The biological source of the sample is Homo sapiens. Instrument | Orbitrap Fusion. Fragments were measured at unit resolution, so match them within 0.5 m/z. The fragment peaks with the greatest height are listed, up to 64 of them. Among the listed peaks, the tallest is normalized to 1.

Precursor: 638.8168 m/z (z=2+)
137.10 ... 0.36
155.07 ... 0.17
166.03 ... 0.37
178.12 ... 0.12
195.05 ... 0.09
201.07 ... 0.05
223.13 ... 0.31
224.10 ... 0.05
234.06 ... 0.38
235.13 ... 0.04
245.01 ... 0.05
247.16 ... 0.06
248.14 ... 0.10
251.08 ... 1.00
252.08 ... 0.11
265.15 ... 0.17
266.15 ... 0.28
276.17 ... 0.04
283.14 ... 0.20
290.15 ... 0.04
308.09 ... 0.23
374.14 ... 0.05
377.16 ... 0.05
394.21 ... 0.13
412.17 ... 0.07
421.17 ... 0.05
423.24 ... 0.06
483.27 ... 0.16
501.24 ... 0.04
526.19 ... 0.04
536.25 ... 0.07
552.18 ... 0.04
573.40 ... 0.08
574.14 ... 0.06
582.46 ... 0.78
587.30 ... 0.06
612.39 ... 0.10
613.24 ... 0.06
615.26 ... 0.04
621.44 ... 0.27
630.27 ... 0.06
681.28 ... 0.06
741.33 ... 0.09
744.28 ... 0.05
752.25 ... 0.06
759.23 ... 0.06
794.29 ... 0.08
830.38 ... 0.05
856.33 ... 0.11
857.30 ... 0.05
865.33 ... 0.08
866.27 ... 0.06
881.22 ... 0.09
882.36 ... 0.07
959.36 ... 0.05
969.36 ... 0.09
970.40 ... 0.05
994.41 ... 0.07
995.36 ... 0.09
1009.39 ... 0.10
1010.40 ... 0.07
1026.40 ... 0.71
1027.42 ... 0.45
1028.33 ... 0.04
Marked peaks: 155.07 (y1), 283.14 (y2), 412.17 (y3), 483.27 (y4), 612.39 (y5), 741.33 (y6), 856.33 (y7), 969.36 (y8), 1026.40 (y9), 582.46 (y10^2), 251.08 (b2), 308.09 (b3), 421.17 (b4), 536.25 (b5), 794.29 (b7), 865.33 (b8), 994.41 (b9), 137.10 (y1-H2O), 265.15 (y2-H2O), 266.15 (y2-NH3), 394.21 (y3-H2O), 1009.39 (y9-NH3), 290.15 (b3-H2O), 223.13 (a2), 857.30 (y7 iso1), 866.27 (b8 iso1), 970.40 (y8 iso1), 1010.40 (y9-NH3 iso1), 1027.42 (y9 iso1)
Candidate: LHGLDEEAEQK[Label:13C(6)15N(2)], 99%
Modified residues: a heavy SILAC label on K11
Elemental formula: C47[13C]6H85N13[15N]2O21
Precursor error: +0.3 ppm
Bonds covered: 10 of 10
Source protein: DNA replication licensing factor MCM4 (MCM4, P33991)
Residues: 429-439
Species: Homo sapiens
Measured neutral mass: 1275.619 Da